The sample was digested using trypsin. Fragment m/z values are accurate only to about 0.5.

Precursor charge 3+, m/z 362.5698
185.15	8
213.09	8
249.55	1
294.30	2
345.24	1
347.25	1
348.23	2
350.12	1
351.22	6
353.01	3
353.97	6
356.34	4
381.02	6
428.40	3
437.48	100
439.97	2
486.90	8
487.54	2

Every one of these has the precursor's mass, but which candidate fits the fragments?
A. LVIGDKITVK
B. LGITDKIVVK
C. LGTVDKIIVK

Pick A, LVIGDKITVK. Matches among the b and y ions: 6 for A, 3 for B and 1 for C.

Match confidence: almost certain
Fragment ions:
381.02: y7++
437.48: y8++
486.90: y9++
213.09: b2
428.40: y8-H2O++
185.15: a2